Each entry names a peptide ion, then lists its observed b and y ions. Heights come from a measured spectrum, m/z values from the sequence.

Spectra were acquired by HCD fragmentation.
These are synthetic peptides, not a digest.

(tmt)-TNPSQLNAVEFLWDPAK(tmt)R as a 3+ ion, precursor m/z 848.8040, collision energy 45
• 175.119 [42%] y1
• 302.211 [1%] y3(2+)
• 331.218 [29%] b1
• 350.737 [59%] y4(2+)
• 445.261 [75%] b2
• 532.377 [3%] y2
• 603.414 [1%] y3
• 629.346 [28%] b4
• 631.366 [1%] y8(2+)
• 700.467 [100%] y4
• 757.404 [52%] b5
• 815.494 [2%] y5
• 870.488 [14%] b6
• 984.531 [18%] b7
• 1001.573 [3%] y6
• 1055.568 [11%] b8
• 1114.657 [2%] y7
• 1154.637 [1%] b9
• 1261.725 [1%] y8
• 1283.679 [3%] b10
• 1390.768 [2%] y9

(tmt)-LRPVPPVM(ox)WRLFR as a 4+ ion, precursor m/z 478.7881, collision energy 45
• 175.119 [63%] y1
• 250.181 [17%] b2(2+)
• 296.190 [2%] y4(2+)
• 298.708 [11%] b3(2+)
• 322.187 [12%] y2
• 343.254 [21%] b1
• 348.242 [100%] b4(2+)
• 389.230 [6%] y5(2+)
• 396.768 [35%] b5(2+)
• 435.271 [18%] y3
• 445.295 [27%] b6(2+)
• 494.829 [13%] b7(2+)
• 499.355 [4%] b2
• 591.373 [3%] y4
• 695.477 [7%] b4
• 988.651 [2%] b7

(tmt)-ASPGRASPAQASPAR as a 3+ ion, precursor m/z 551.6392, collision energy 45
• 172.108 [9%] y3(2+)
• 175.119 [100%] y1
• 246.156 [4%] y2
• 301.207 [26%] b1
• 343.209 [17%] y3
• 349.711 [15%] b5(2+)
• 388.239 [58%] b2
• 399.217 [5%] y8(2+)
• 428.746 [18%] b7(2+)
• 430.241 [14%] y4
• 501.278 [23%] y5
• 512.790 [25%] b9(2+)
• 576.820 [45%] b10(2+)
• 612.338 [21%] b11(2+)
• 629.337 [19%] y6
• 633.339 [13%] y13(2+)
• 655.854 [11%] b12(2+)
• 676.855 [5%] y14(2+)
• 700.374 [32%] y7
• 739.899 [9%] b14(2+)
• 797.426 [50%] y8
• 884.458 [27%] y9
• 955.496 [25%] y10

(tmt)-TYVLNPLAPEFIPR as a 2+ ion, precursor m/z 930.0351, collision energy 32
• 175.119 [6%] y1
• 272.172 [29%] y2
• 331.218 [45%] b1
• 385.256 [6%] y3
• 494.281 [61%] b2
• 520.300 [1%] y9(2+)
• 532.324 [33%] y4
• 593.350 [89%] b3
• 661.367 [1%] y5
• 706.434 [71%] b4
• 758.420 [44%] y6
• 820.477 [100%] b5
• 829.457 [20%] y7
• 917.529 [6%] b6
• 942.541 [7%] y8
• 1030.613 [20%] b7
• 1039.594 [96%] y9
• 1101.651 [43%] b8
• 1153.636 [51%] y10
• 1266.720 [43%] y11
• 1327.746 [6%] b10
• 1365.789 [19%] y12
• 1474.814 [3%] b11
• 1528.852 [19%] y13
• 1587.898 [4%] b12

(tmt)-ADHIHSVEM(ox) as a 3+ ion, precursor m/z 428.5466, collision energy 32
• 166.053 [47%] y1
• 277.150 [12%] b3(2+)
• 301.207 [3%] b1
• 333.692 [2%] b4(2+)
• 402.222 [39%] b5(2+)
• 416.234 [54%] b2
• 445.738 [53%] b6(2+)
• 553.293 [100%] b3
• 559.793 [16%] b8(2+)
• 666.377 [79%] b4
• 803.436 [2%] b5

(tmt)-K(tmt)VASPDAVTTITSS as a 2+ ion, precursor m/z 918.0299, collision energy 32
• 193.082 [4%] y2
• 294.130 [7%] y3
• 564.345 [76%] b7(2+)
• 587.428 [7%] b1
• 613.879 [100%] b8(2+)
• 664.403 [62%] b9(2+)
• 686.497 [5%] b2
• 714.927 [47%] b10(2+)
• 757.534 [7%] b3
• 771.469 [9%] b11(2+)
• 821.993 [9%] b12(2+)
• 844.566 [12%] b4
• 1056.645 [9%] b6
• 1127.682 [9%] b7
• 1226.751 [12%] b8
• 1327.799 [3%] b9
• 1428.846 [1%] b10

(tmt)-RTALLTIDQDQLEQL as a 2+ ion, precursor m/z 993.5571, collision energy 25
• 132.102 [1%] y1
• 260.160 [18%] y2
• 386.271 [5%] b1
• 389.203 [8%] y3
• 487.319 [1%] b2
• 499.832 [1%] b7(2+)
• 502.287 [4%] y4
• 557.345 [17%] b8(2+)
• 558.356 [4%] b3
• 621.374 [3%] b9(2+)
• 630.346 [12%] y5
• 671.440 [8%] b4
• 678.888 [59%] b10(2+)
• 742.917 [38%] b11(2+)
• 745.373 [1%] y6
• 784.524 [16%] b5
• 799.459 [41%] b12(2+)
• 863.980 [99%] b13(2+)
• 873.431 [19%] y7
• 885.572 [6%] b6
• 928.010 [100%] b14(2+)
• 988.458 [4%] y8
• 998.656 [13%] b7
• 1113.683 [39%] b8
• 1202.590 [2%] y10
• 1241.741 [3%] b9
• 1315.674 [1%] y11
• 1356.768 [14%] b10
• 1484.827 [4%] b11
• 1597.911 [5%] b12
• 1726.954 [6%] b13

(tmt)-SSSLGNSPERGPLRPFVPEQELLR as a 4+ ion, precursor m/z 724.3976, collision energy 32
• 175.119 [67%] y1
• 556.639 [100%] b14(3+)
• 746.401 [33%] b19(3+)
• 825.970 [67%] y14(2+)
• 832.101 [67%] b21(3+)
• 869.796 [33%] b22(3+)
• 884.484 [67%] y7
• 907.490 [67%] b23(3+)

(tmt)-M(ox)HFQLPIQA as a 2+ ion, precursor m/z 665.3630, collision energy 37
• 218.114 [23%] y2
• 377.206 [6%] b1
• 395.199 [100%] b4(2+)
• 428.250 [12%] y4
• 451.741 [44%] b5(2+)
• 500.268 [6%] b6(2+)
• 514.265 [14%] b2
• 541.334 [1%] y5
• 556.810 [1%] b7(2+)
• 661.333 [12%] b3
• 789.392 [16%] b4
• 902.476 [12%] b5